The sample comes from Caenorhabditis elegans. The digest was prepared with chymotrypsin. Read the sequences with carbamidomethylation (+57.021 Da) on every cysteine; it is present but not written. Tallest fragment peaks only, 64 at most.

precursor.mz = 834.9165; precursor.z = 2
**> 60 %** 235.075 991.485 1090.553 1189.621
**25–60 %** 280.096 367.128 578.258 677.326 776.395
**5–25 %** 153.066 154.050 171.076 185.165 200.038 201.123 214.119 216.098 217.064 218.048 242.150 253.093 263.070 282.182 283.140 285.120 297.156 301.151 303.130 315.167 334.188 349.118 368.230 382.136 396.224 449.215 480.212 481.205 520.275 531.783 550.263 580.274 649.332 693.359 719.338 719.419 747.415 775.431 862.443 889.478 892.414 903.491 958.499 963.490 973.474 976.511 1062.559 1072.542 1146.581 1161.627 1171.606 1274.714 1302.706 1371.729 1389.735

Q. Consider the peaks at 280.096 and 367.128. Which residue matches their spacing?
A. Peak-to-peak difference 87.032; matches serine (S), residue mass 87.032.

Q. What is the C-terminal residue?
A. N, asparagine.

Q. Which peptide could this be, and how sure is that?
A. VGGSIPVHDEVVISM[Oxidation]N
ID confidence: very strong

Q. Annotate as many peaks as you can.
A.
1090.55: b11
1189.62: b12
235.08: internal SM[Oxidation]
991.49: b10
677.33: internal PVHDEV
280.10: y2
367.13: y3
578.26: internal PVHDE
303.13: y3-CH4SO
1302.71: b13
449.22: internal PVHD
1062.56: a11
216.10: y2-CH4SO
862.44: b9
481.21: internal VHDE
283.14: b4-H2O
747.42: b8
1161.63: a12
301.15: b4
1072.54: b11-H2O
334.19: internal PVH
963.49: a10
263.07: y2-NH3
1371.73: b14-H2O
382.14: internal HDE
1171.61: b12-H2O
973.47: b10-H2O
396.22: b5-H2O
253.09: internal HD
480.21: y4
217.06: internal SM[Oxidation]-H2O
214.12: b3
201.12: internal SI
349.12: y3-H2O
315.17: internal GGSI
719.42: a8
1274.71: a13
1389.74: b14